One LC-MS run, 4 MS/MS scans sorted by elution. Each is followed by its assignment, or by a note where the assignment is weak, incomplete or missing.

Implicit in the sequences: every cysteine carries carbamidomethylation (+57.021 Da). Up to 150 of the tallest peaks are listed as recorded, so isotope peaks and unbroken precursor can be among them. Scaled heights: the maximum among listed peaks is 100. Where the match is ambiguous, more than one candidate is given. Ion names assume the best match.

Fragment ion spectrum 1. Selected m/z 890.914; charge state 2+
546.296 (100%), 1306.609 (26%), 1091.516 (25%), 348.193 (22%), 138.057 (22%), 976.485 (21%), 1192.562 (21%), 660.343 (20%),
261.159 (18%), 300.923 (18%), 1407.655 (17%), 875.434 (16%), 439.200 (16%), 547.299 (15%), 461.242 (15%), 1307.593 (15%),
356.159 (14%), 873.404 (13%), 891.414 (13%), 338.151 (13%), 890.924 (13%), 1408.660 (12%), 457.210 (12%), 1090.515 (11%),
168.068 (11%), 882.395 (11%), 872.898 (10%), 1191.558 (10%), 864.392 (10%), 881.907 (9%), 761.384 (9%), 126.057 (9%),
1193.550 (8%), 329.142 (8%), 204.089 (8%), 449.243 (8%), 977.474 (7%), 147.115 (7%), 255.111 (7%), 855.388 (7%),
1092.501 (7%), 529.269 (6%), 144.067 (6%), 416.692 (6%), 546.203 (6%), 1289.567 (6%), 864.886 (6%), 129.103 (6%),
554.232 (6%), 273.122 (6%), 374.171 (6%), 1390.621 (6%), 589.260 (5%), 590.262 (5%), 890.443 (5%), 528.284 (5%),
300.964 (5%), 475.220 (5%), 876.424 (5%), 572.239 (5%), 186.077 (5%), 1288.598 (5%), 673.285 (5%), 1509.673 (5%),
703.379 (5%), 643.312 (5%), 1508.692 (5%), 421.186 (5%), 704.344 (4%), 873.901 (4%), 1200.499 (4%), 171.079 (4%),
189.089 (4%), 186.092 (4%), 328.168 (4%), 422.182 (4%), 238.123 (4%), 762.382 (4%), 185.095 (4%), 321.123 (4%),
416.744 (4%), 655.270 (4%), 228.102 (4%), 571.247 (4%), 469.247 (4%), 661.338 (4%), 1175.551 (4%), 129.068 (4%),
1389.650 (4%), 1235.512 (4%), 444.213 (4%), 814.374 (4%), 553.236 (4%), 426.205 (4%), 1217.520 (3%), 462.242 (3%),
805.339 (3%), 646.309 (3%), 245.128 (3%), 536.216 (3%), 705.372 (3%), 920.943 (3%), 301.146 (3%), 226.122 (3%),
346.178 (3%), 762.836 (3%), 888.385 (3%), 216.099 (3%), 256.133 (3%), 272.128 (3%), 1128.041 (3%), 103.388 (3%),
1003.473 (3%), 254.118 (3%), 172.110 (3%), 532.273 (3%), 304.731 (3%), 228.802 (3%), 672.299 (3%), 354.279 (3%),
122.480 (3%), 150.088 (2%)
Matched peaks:
| m/z | ion |
|---|---|
| 147.12 | y1 |
| 261.16 | y2 |
| 348.19 | y3 |
| 449.24 | y4 |
| 546.30 | y5 |
| 660.34 | y6 |
| 761.38 | y7 |
| 875.43 | y8 |
| 976.49 | y9 |
| 1091.52 | y10 |
| 1192.56 | y11 |
| 1306.61 | y12 |
| 1407.66 | y13 |
| 1508.69 | y14 |
| 855.39 | y17²⁺ |
| 129.07 | b2 |
| 186.09 | b3 |
| 273.12 | b4 |
| 374.17 | b5 |
| 475.22 | b6 |
| 589.26 | b7 |
| 805.34 | b9 |
| 1235.51 | b13 |
| 129.10 | y1-H2O |
| 528.28 | y5-H2O |
| 529.27 | y5-NH3 |
| 643.31 | y6-NH3 |
| 1175.55 | y11-NH3 |
| 1288.60 | y12-H2O |
| 1289.57 | y12-NH3 |
| 1389.65 | y13-H2O |
| 1390.62 | y13-NH3 |
| 255.11 | b4-H2O |
| 356.16 | b5-H2O |
| 457.21 | b6-H2O |
| 571.25 | b7-H2O |
| 572.24 | b7-NH3 |
| 672.30 | b8-H2O |
| 673.29 | b8-NH3 |
| 888.39 | b10-H2O |
| 1217.52 | b13-H2O |
| 245.13 | a4 |
| 346.18 | a5 |
| 881.91 | p-H2O²⁺ |
| 882.40 | p-NH3²⁺ |
| 171.08 | internal-ST-H2O |
| 189.09 | internal-ST |
| 216.10 | internal-TN |
| 547.30 | y5 M+1 |
| 762.38 | y7 M+1 |
| 1408.66 | y13 M+1 |
Candidate peptides:
- AGGSTTNTN[+0.9840]TNTNPTSNK (confidence 90%)
Calculated mass: 1779.7871 Da; Organism: Carnobacterium maltaromaticum; Precursor neutral mass: 1779.813 Da

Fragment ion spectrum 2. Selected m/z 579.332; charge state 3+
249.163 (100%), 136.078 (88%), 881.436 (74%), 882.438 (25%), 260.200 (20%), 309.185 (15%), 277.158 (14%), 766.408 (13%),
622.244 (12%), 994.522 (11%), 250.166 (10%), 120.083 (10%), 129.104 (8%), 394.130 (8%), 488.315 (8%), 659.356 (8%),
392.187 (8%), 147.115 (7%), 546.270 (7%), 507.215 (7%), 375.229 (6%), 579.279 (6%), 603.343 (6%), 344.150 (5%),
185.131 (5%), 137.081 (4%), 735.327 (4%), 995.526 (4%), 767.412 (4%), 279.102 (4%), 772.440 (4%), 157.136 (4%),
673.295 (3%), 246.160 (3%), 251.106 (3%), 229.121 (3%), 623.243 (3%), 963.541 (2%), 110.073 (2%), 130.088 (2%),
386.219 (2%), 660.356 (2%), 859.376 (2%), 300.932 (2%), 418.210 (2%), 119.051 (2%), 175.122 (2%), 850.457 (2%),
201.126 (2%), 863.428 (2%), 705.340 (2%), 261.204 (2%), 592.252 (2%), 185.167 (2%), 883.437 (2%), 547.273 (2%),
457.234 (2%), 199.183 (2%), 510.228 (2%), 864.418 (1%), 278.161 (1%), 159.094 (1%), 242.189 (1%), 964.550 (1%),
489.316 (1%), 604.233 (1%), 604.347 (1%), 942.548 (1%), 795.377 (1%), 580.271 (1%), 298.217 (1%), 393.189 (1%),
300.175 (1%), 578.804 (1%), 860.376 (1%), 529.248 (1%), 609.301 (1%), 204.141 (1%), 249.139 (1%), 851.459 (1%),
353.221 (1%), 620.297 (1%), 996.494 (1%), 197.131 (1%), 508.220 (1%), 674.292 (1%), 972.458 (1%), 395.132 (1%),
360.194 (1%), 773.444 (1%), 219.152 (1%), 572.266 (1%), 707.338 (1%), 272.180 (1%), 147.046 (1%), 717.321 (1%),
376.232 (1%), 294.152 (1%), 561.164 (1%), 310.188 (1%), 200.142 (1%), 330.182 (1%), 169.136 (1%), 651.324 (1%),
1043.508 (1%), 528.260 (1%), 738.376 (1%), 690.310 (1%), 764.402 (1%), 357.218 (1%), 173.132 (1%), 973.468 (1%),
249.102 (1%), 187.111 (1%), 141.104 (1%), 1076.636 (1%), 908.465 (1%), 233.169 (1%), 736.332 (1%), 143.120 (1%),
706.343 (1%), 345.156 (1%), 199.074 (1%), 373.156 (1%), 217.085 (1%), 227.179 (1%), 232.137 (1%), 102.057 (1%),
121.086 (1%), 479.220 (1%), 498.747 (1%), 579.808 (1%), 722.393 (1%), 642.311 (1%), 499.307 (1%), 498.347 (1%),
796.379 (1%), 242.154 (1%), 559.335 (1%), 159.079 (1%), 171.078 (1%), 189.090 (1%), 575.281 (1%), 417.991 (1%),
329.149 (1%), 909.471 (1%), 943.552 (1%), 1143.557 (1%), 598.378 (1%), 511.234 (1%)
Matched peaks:
| m/z | ion |
|---|---|
| 175.12 | y1 |
| 418.21 | y3 |
| 546.27 | y4 |
| 659.36 | y5 |
| 330.18 | y5²⁺ |
| 772.44 | y6 |
| 942.55 | y8 |
| 200.14 | b2 |
| 559.34 | b5 |
| 722.39 | b6 |
| 850.46 | b8 |
| 963.54 | b9 |
| 1076.64 | b10 |
| 528.26 | y4-H2O |
| 529.25 | y4-NH3 |
| 242.15 | internal-AGL |
| 360.19 | internal-PVY |
| 651.32 | internal-PVYYAG |
| 102.06 | imm. E |
| 136.08 | imm. Y |
| 137.08 | imm. Y M+1 |
| 547.27 | y4 M+1 |
| 660.36 | y5 M+1 |
| 773.44 | y6 M+1 |
| 851.46 | b8 M+1 |
| 943.55 | y8 M+1 |
| 964.55 | b9 M+1 |
Candidate peptides:
- AKPVYYAGLLIQNER isolated at M+1 (confidence 90%)
Calculated mass: 1733.9465 Da; Organism: Carnobacterium maltaromaticum; Precursor neutral mass: 1734.974 Da (M+1 peak)

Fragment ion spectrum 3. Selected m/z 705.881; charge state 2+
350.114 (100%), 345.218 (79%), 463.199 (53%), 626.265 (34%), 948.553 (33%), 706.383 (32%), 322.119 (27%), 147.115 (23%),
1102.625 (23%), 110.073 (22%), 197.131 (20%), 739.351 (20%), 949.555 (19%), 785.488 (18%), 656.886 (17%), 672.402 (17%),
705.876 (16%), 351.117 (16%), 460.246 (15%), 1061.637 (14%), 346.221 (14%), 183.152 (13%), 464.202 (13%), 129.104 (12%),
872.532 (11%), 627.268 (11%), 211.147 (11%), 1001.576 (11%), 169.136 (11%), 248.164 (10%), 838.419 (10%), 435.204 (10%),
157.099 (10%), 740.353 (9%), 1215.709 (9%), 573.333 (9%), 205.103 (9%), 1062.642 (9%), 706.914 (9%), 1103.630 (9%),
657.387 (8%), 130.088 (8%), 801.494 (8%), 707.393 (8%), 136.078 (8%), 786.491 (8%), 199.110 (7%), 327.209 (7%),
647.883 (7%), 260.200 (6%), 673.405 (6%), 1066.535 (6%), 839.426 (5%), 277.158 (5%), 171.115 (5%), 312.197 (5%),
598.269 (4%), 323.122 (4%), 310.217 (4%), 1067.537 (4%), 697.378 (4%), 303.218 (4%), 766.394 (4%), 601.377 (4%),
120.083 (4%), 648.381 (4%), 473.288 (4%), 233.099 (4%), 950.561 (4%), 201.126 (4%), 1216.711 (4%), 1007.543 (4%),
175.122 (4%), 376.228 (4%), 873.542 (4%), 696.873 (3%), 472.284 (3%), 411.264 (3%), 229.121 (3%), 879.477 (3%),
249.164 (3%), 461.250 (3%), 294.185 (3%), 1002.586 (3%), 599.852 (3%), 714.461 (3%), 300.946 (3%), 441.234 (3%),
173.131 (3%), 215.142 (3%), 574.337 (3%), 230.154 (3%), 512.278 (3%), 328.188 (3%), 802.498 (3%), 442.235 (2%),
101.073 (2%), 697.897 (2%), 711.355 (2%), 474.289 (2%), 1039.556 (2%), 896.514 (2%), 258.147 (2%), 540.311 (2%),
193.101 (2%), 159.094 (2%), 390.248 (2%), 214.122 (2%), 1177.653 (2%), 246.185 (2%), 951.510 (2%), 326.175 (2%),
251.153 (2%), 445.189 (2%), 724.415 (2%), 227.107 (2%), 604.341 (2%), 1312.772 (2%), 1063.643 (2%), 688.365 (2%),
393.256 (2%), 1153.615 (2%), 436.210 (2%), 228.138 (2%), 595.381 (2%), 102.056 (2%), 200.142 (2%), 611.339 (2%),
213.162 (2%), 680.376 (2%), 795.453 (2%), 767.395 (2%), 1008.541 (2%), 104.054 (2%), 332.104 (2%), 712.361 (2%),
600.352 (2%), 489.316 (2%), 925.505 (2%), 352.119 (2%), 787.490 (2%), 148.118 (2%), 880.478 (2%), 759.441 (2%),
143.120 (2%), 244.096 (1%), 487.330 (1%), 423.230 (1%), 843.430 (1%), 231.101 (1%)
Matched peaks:
| m/z | ion |
|---|---|
| 147.12 | y1 |
| 248.16 | y2 |
| 345.22 | y3 |
| 460.25 | y4 |
| 573.33 | y5 |
| 672.40 | y6 |
| 785.49 | y7 |
| 948.55 | y8 |
| 1061.64 | y9 |
| 599.85 | y10²⁺ |
| 350.11 | b3 |
| 463.20 | b4 |
| 626.27 | b5 |
| 739.35 | b6 |
| 838.42 | b7 |
| 951.51 | b8 |
| 1066.54 | b9 |
| 129.10 | y1-H2O |
| 130.09 | y1-NH3 |
| 230.15 | y2-H2O |
| 327.21 | y3-H2O |
| 328.19 | y3-NH3 |
| 442.24 | y4-H2O |
| 332.10 | b3-H2O |
| 445.19 | b4-H2O |
| 322.12 | a3 |
| 435.20 | a4 |
| 598.27 | a5 |
| 711.36 | a6 |
| 696.87 | p-H2O²⁺ |
| 705.88 | p²⁺ |
| 171.12 | internal-PT-CO |
| 199.11 | internal-PT |
| 201.13 | internal-ID-CO |
| 213.16 | internal-IV |
| 229.12 | internal-ID |
| 249.16 | internal-LY-CO |
| 251.15 | internal-HL |
| 277.16 | internal-LY |
| 326.18 | internal-IDP |
| 376.23 | internal-YIV |
| 489.32 | internal-LYIV |
| 110.07 | imm. H |
| 136.08 | imm. Y |
| 148.12 | y1 M+1 |
| 323.12 | a3 M+1 |
| 346.22 | y3 M+1 |
| 351.12 | b3 M+1 |
| 352.12 | b3 M+2 |
| 436.21 | a4 M+1 |
| 461.25 | y4 M+1 |
| 464.20 | b4 M+1 |
| 574.34 | y5 M+1 |
| 600.35 | y10²⁺ M+1 |
| 627.27 | b5 M+1 |
| 673.41 | y6 M+1 |
| 697.38 | p-H2O²⁺ M+1 |
| 712.36 | a6 M+1 |
| 740.35 | b6 M+1 |
| 786.49 | y7 M+1 |
| 787.49 | y7 M+2 |
| 839.43 | b7 M+1 |
| 949.56 | y8 M+1 |
| 950.56 | y8 M+2 |
| 1062.64 | y9 M+1 |
| 1063.64 | y9 M+2 |
| 1067.54 | b9 M+1 |
Candidate peptides:
- DN[-17.0265]HLYIVIDPTK (confidence 70%)
Precursor neutral mass: 1409.747 Da

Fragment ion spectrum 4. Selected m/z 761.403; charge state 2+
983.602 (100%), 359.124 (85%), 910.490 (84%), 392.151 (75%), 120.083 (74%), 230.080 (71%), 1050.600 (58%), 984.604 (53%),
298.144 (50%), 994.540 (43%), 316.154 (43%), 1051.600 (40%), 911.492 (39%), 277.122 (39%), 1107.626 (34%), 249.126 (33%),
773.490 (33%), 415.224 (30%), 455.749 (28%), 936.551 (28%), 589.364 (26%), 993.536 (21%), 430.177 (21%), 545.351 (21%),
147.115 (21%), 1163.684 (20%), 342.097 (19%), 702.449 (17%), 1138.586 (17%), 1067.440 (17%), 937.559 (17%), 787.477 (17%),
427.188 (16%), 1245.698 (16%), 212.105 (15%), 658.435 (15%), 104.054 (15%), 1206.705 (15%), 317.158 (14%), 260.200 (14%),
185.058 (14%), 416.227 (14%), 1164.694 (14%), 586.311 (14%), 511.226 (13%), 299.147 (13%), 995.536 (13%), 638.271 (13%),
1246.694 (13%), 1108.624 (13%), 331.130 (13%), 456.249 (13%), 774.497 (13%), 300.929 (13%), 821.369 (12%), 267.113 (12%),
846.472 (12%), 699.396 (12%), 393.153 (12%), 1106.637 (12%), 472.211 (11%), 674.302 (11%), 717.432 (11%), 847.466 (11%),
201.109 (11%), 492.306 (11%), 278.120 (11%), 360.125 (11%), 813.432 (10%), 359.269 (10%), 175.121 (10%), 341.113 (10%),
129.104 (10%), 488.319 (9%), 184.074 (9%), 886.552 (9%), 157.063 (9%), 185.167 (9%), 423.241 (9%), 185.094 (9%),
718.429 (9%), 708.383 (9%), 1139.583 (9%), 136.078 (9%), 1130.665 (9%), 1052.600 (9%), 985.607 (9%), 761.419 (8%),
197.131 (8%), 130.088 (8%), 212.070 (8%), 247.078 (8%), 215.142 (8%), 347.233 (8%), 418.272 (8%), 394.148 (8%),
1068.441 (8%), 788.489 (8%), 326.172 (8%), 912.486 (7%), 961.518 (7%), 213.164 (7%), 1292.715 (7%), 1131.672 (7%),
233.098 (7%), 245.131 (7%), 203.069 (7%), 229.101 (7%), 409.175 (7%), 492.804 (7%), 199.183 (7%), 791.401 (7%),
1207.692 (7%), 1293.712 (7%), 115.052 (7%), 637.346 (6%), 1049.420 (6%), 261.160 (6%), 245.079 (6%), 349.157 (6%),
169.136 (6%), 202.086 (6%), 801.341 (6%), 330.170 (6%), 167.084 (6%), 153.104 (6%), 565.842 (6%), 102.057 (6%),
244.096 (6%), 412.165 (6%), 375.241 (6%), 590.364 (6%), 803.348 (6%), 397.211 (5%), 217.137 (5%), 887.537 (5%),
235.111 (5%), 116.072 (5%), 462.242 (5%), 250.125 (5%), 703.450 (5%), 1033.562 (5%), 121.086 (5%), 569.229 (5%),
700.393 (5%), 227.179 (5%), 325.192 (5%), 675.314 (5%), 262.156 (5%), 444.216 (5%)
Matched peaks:
| m/z | ion |
|---|---|
| 147.12 | y1 |
| 260.20 | y2 |
| 359.27 | y3 |
| 488.32 | y4 |
| 589.36 | y5 |
| 702.45 | y6 |
| 773.49 | y7 |
| 936.55 | y8 |
| 1050.60 | y9 |
| 1163.68 | y10 |
| 230.08 | b2 |
| 359.12 | b3 |
| 472.21 | b4 |
| 129.10 | y1-H2O |
| 130.09 | y1-NH3 |
| 1033.56 | y9-NH3 |
| 212.07 | b2-H2O |
| 341.11 | b3-H2O |
| 342.10 | b3-NH3 |
| 569.23 | b5-NH3 |
| 202.09 | a2 |
| 331.13 | a3 |
| 444.22 | a4 |
| 330.17 | internal-TEV |
| 349.16 | internal-NYA |
| 415.22 | internal-AITE |
| 462.24 | internal-INYA |
| 102.06 | imm. E |
| 136.08 | imm. Y |
| 360.13 | b3 M+1 |
| 416.23 | internal-AITE M+1 |
| 590.36 | y5 M+1 |
| 703.45 | y6 M+1 |
| 774.50 | y7 M+1 |
| 937.56 | y8 M+1 |
| 1051.60 | y9 M+1 |
| 1052.60 | y9 M+2 |
| 1164.69 | y10 M+1 |
Candidate peptides:
- NN[+0.9840]EINYAITEVLK (confidence 65%)
- N[+0.9840]NEINYAITEVLK (confidence 30%)
These differ only in where the modification sits.
Organism: Carnobacterium maltaromaticum; Precursor neutral mass: 1520.791 Da

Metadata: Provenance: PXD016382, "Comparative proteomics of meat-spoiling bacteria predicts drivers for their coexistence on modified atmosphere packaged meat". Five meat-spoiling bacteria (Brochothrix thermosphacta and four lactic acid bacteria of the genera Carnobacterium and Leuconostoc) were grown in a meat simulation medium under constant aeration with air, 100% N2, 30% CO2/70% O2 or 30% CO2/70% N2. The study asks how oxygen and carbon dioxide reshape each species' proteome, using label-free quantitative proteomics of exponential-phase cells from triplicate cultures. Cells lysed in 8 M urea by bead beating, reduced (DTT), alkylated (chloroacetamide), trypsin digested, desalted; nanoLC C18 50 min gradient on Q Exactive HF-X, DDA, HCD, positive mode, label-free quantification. The sample: material: bacterial cells; medium: meat simulation medium; time: exponential growth phase. The proteins were cleaved with trypsin. Peptides were fragmented with HCD and the spectra were recorded on Q Exactive HF-X.